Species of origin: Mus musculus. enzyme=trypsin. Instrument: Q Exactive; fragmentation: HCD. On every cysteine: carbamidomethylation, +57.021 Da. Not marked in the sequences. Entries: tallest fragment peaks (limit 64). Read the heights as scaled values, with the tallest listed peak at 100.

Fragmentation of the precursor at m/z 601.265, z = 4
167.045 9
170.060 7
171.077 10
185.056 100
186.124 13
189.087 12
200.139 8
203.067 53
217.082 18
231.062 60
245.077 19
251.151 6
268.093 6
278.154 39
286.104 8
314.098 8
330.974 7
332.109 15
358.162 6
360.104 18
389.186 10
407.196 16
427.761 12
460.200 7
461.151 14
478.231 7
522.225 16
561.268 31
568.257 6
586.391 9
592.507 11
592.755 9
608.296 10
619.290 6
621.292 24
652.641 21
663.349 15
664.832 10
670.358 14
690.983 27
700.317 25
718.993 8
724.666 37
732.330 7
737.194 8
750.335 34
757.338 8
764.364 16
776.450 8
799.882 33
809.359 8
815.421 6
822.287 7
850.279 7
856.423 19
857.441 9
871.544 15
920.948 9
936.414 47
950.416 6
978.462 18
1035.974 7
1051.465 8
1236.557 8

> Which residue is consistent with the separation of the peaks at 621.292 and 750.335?
They sit 129.043 apart, and that matches glutamate (E) (residue mass 129.043).

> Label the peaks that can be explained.
y2 = 278.154; y3 = 407.196; y4 = 522.225; y5 = 621.292; y6 = 750.335; y7 = 936.414; y9 2+ = 561.268; y10 = 1236.557; y11 2+ = 700.317; y12 2+ = 764.364; y13 2+ = 799.882; y14 2+ = 856.423; y15 2+ = 920.948; y16 2+ = 978.462; y16 3+ = 652.641; y17 2+ = 1035.974; y17 3+ = 690.983; y18 3+ = 724.666; b2 = 231.062; b3 = 332.109; y3-H2O = 389.186; y6-H2O = 732.330; y7-NH3 2+ = 460.200; b3-H2O = 314.098; a2 = 203.067; internal GK = 186.124; internal DT-CO = 189.087; internal AK = 200.139; internal DT = 217.082; internal DE = 245.077; internal DEI = 358.162; internal DDE = 360.104; internal TDDE = 461.151; internal AKYD = 478.231

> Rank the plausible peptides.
{"DDTDDEIAKYDGKWEVDEMK": "very high"}

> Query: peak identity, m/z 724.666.
The signal at m/z 724.666 is annotated y18 3+: the last 18 residues (TDDEIAKYDGKWEVDEMK), charge 3+.

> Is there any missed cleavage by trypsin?
The missed-cleavage count is 2, with no cut after K9 and K13.

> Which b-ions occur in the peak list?
b2 and b3.

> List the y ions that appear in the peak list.
y2, y3, y4, y5, y6, y7, y9, y10, y11, y12, y13, y14, y15, y16, y17 and y18.